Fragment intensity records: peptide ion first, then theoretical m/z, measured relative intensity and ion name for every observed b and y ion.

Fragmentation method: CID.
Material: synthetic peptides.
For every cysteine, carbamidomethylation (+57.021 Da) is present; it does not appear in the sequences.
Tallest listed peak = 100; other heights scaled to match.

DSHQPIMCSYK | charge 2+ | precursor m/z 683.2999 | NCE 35
310.1761	2	y2
340.1252	9	b3
397.2082	4	y3
405.1842	4	b7++
468.1837	33	b4
513.7410	2	y8++
528.7155	1	b9++
557.2388	9	y4
565.2365	3	b5
582.2704	45	y9++
610.2472	2	b10++
625.7864	34	y10++
688.2793	3	y5
801.3633	1	y6
809.3610	4	b7
898.4161	100	y7
969.3917	2	b8
1026.4747	18	y8
1056.4237	2	b9
1219.4871	3	b10

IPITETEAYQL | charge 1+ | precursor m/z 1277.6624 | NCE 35
423.2238	7	y3
494.2609	2	y4
554.3184	4	b5
655.3661	6	b6
724.3512	18	y6
784.4087	17	b7
853.3938	2	y7
855.4458	40	b8
954.4415	5	y8
1018.5092	61	b9
1146.5677	100	b10
1164.5782	6	y10

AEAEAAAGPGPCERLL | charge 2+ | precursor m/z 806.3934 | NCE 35
272.1241	4	b3
401.2871	9	y3
471.2473	3	y8++
472.2038	6	b5
499.7580	2	y9++
530.3297	4	y4
535.2766	2	y10++
543.2409	13	b6
570.7952	3	y11++
614.2780	31	b7
670.8350	7	y13++
671.2995	32	b8
684.3041	18	b14++
690.3604	4	y5
706.3536	16	y14++
740.8461	26	b15++
768.3522	4	b9
770.8749	5	y15++
787.4131	16	y6
825.3737	6	b10
844.4346	3	y7
922.4265	1	b11
941.4873	61	y8
998.5088	100	y9
1069.5459	32	y10
1082.4572	4	b12
1140.5830	17	y11
1211.4998	12	b13

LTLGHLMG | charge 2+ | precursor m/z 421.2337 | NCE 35
207.0798	4	y2
215.1390	38	b2
314.1678	8	y6++
320.1638	2	y3
364.6916	3	y7++
383.7177	35	b7++
385.2445	1	b4
457.2228	1	y4
514.2442	20	y5
522.3035	3	b5
627.3283	100	y6
635.3875	8	b6
728.3760	13	y7
766.4280	3	b7

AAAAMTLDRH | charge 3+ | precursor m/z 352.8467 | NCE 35
143.0815	7	b2
156.0768	1	y1
386.6922	3	y6++
422.2107	8	y7++
427.2048	1	y3
457.7293	100	y8++
493.2478	14	y9++

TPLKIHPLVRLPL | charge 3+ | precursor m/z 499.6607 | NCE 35
199.1077	2	b2
229.1547	5	y2
312.1918	2	b3
342.2387	2	y3
345.7185	6	b6++
394.2449	2	b7++
404.2762	100	y7++
440.2867	6	b4
450.7869	15	b8++
472.8056	5	y8++
529.3477	6	y9++
553.3708	1	b5
593.3951	21	y10++
597.4083	30	y5
634.9137	5	b11++
649.9372	43	y11++
683.4401	1	b12++
690.4297	40	b6
698.4636	11	y12++
710.4923	25	y6
807.5451	15	y7

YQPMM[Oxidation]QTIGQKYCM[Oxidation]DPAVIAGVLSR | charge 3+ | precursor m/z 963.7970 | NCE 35
292.1292	3	b2
375.2350	1	y3
491.8058	4	y10++
520.2224	3	b4
531.3250	4	y5
602.3621	7	y6
622.8370	1	y12++
702.8524	3	y13++
715.4461	9	y7
743.3469	3	b12++
784.3840	3	y14++
795.3164	3	b6
814.5145	5	y8
823.3622	1	b13++
848.4315	11	y15++
885.5516	3	y9
896.3641	3	b7
912.4608	3	y16++
940.9715	27	y17++
954.3934	18	b15++
982.6044	23	y10
997.5135	7	y18++
1009.4482	5	b8
1038.4384	1	b17++
1048.0374	4	y19++
1066.4696	1	b9
1087.9725	5	b18++
1097.6313	4	y11
1112.0667	3	y20++
1144.5145	4	b19++
1180.0331	3	b20++
1185.5844	5	y21++
1194.5282	5	b10
1208.5438	4	b21++
1244.6667	4	y12
1251.1046	3	y22++
1299.6310	100	y23++
1358.1361	1	b24++
1404.6974	1	y13

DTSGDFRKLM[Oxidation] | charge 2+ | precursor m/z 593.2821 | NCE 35
217.0819	5	b2
279.1373	5	y2
355.7045	18	y5++
361.1354	3	b4
390.1696	5	b7++
407.2323	8	y3
413.2180	5	y6++
441.7287	13	y7++
454.2170	5	b8++
476.1623	25	b5
485.2448	56	y8++
510.7591	46	b9++
535.7686	100	y9++
563.3334	18	y4
623.2308	3	b6
710.4018	33	y5
779.3318	7	b7
825.4287	15	y6
882.4502	11	y7
907.4268	10	b8
969.4822	15	y8
1020.5109	8	b9

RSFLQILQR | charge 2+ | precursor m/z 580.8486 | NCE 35
175.1190	33	y1
244.1404	6	b2
252.6501	6	b4++
303.1775	11	y2
391.2088	11	b3
416.2616	17	y3
504.2929	22	b4
529.3456	17	y4
632.3515	67	b5
657.4042	22	y5
745.4355	89	b6
770.4883	22	y6
858.5196	83	b7
917.5567	39	y7
986.5782	100	b8
1004.5887	89	y8

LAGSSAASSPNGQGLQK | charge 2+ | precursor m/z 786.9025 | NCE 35
275.1714	3	y2
329.1819	2	b4
388.2554	2	y3
416.2140	2	b5
445.2769	18	y4
487.2511	6	b6
558.2882	11	b7
573.3355	3	y5
622.8151	2	y13++
630.3569	11	y6
645.3203	8	b8
666.3311	2	y14++
694.8419	19	y15++
730.3604	3	y16++
732.3522	13	b9
744.3999	2	y7
841.4526	100	y8
928.4847	67	y9
943.4479	5	b11
1000.4694	2	b12
1015.5167	78	y10
1086.5538	48	y11
1128.5280	8	b13
1157.5909	16	y12
1185.5494	2	b14
1244.6229	8	y13
1298.6335	7	b15
1388.6764	2	y15
1426.6921	8	b16